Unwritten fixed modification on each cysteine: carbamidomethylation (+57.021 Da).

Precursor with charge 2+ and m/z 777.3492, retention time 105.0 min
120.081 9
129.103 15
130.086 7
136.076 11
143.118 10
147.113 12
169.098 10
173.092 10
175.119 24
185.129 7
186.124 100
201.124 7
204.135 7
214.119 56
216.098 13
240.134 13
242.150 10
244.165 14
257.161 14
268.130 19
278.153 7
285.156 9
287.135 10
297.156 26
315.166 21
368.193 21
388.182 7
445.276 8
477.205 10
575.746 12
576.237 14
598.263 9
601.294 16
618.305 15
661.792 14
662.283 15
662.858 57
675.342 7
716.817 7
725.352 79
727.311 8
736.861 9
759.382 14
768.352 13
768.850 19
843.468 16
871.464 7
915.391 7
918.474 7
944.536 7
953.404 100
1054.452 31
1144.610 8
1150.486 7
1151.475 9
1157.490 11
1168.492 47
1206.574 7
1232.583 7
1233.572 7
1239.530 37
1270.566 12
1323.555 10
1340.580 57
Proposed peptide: NVTANTPEEMYER - 0.99
Calculated mass: 1552.6828 Da
Share of listed intensity explained: 59%
Bonds covered: 8 of 12
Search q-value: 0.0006
Neutral mass: 1552.684 Da
Cleavage: one end was not made by the enzyme
Stretches of unproven order: N1-V2, P7-E8, M10-E12
Peak annotations: y7 953.404, a2 186.124, y11 1340.580, b2 214.119, y9 1168.492, y10 1239.530, y8 1054.452, b3-H2O 297.156, y1 175.119, b3 315.166, b4-H2O 368.193, b6 601.294, y11-NH3++ 662.283, y11-H2O++ 661.792, y9-NH3++ 576.237, int(NT) 216.098, y9-H2O++ 575.746, imm(Y) 136.076, y11-NH3 1323.555, y7++ 477.205, y2-NH3 287.135, int(TA) 173.092, y9-NH3 1151.475, y4 598.263, y5 727.311, int(TANT) 388.182, y9-H2O 1150.486, int(VT) 201.124

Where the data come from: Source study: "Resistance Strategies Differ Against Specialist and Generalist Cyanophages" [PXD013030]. Conditions of this sample: organism: Synechococcus; treatment: cyanophage infection. Peptides were produced with trypsin as the protease. Recorded with HCD fragmentation (instrument: Q Exactive).